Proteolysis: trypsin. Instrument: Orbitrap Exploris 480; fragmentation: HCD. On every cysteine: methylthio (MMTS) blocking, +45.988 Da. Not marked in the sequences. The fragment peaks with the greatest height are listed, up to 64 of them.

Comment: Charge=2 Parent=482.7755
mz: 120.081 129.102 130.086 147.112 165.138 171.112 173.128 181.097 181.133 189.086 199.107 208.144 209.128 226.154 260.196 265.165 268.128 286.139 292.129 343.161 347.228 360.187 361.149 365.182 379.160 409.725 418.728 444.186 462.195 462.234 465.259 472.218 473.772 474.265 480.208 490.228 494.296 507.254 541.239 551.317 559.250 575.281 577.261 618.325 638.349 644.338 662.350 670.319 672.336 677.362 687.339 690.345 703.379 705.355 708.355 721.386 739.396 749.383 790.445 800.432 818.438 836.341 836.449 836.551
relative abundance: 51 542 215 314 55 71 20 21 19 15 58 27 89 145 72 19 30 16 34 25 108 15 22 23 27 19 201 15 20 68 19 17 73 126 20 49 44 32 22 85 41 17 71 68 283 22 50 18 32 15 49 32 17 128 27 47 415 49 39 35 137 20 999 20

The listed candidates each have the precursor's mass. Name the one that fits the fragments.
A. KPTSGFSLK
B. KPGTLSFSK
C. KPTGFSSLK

(A)

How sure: very high
Marked peaks: immonium F = 120.081, y_1-H2O = 129.102, y_1-NH3 = 130.086, y_1 = 147.112, internal TS = 189.086, b_4-NH3++ = 199.107, b_2-H2O = 208.144, b_2-NH3 = 209.128, b_2 = 226.154, y_2 = 260.196, internal PTS-H2O = 268.128, internal PTS = 286.139, internal SGF = 292.129, internal PTSG = 343.161, y_3 = 347.228, internal SGFS = 379.160, b_8++ = 409.725, y_8++ = 418.728, prec-H2O++ = 473.772, prec-NH3++ = 474.265, internal PTSGF = 490.228, y_4 = 494.296, y_5 = 551.317, internal PTSGFS = 577.261, b_6 = 618.325, y_6 = 638.349, a_7 = 677.362, b_7-H2O = 687.339, b_7 = 705.355, y_7-H2O = 721.386, y_7 = 739.396, a_8 = 790.445, b_8-H2O = 800.432, b_8 = 818.438, y_8 = 836.449